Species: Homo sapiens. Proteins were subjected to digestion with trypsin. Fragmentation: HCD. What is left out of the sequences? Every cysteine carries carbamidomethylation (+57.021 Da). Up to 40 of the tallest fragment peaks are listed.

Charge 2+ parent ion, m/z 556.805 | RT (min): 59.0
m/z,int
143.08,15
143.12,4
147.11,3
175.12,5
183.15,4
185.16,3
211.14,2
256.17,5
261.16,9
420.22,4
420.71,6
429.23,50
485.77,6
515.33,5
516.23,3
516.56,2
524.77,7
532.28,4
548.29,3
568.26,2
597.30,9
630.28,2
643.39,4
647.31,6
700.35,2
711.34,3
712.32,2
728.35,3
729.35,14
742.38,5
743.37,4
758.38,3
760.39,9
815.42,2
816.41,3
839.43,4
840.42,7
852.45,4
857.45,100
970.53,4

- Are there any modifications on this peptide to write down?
  Yes, namely carbamylation on the N-terminus.

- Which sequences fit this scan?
  [Carbamyl]-VIPLDRDNK - 0.99

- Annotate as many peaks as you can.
  y1	147.11
y2	261.16
y4	532.28
y5	647.31
y6	760.39
y7	857.45
y7^2	429.23
y8	970.53
y8^2	485.77
b1	143.08
b2	256.17
b7	852.45
y5-NH3	630.28
y6-H2O	742.38
y6-NH3	743.37
y7-H2O	839.43
y7-NH3	840.42
y7-H2O^2	420.22
y7-NH3^2	420.71
prec-NH3^2	548.29
int. IP-CO	183.15
int. IP	211.14
int. PLDRD	597.30
int. PLDRDN	711.34

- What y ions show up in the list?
  y1, y2, y4, y5, y6, y7 and y8.

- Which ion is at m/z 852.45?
  Assignment for m/z 852.45: b7, i.e. the first 7 residues (VIPLDRD), charge 1+.

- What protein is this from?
  DNA damage-binding protein 1 (DDB1, Q16531), residues 142 to 150.